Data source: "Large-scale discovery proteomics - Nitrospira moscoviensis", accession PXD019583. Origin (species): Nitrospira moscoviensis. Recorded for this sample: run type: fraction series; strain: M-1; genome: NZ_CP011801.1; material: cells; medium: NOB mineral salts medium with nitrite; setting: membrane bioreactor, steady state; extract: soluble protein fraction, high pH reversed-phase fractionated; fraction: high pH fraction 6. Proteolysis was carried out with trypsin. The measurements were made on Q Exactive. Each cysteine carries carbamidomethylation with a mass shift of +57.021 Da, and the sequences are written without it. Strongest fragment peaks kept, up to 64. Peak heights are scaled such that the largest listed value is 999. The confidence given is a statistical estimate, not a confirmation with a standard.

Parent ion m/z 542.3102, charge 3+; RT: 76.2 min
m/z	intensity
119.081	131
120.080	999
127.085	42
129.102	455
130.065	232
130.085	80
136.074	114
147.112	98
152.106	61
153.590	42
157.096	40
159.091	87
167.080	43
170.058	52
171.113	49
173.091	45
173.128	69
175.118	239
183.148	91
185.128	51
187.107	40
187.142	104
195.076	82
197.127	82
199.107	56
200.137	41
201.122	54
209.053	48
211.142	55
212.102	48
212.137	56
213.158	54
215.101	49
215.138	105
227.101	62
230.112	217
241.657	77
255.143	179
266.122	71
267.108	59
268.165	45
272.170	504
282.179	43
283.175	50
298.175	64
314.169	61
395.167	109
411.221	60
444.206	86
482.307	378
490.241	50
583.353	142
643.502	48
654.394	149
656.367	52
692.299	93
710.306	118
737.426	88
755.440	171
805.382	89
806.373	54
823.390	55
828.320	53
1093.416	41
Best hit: TQVDVLTLTATPIPR
How sure: 99%
Runners-up: none in contention
Mods: none
Chemical formula: C72H125N19O23
Precursor error: -6.6 ppm
Intensity explained: 34%
Bond coverage: 9 of 14
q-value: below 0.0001
Protein match: Transcription-repair-coupling factor (mfd, A0A0K2GJ73)
Location: 750-764
Taxon: Nitrospira moscoviensis
Measured neutral mass: 1623.909 Da
Stretches of unproven order: T1-Q2, V3-D4, V5-L6, T7-L8, P12-I13
Fragment ions: 175.118 y1 +R, 272.170 y2 +P, 482.307 y4 +PI, 241.657 y4++, 583.353 y5 +T, 654.394 y6 +A, 755.440 y7 +T, 230.112 b2 +TQ, 444.206 b4 +VD, 656.367 b6 +VL, 255.143 y2-NH3, 283.175 y5-H2O++, 737.426 y7-H2O, 212.102 b2-H2O, 314.169 internal-VDV